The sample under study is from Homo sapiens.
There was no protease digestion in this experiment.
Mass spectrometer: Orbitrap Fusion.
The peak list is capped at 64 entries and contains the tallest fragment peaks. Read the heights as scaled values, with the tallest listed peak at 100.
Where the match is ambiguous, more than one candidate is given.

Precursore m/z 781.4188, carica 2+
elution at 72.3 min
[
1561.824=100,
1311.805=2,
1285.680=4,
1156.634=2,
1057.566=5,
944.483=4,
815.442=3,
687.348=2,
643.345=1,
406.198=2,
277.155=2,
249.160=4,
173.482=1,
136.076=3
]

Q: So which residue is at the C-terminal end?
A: Phenylalanine, i.e. F.

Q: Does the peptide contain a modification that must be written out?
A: None.

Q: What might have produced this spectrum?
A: YLEVLEKTTYRF - 0.99

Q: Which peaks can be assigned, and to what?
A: 136.076 is Imm-Y, 249.160 is a2+, 277.155 is b2+, 406.198 is b3+, 643.345 is y10++, 687.348 is y5+, 815.442 is y6+, 944.483 is y7+, 1057.566 is y8+, 1156.634 is y9+, 1285.680 is y10+, 1561.824 is precursor+

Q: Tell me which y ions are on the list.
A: y5, y6, y7, y8, y9 and y10.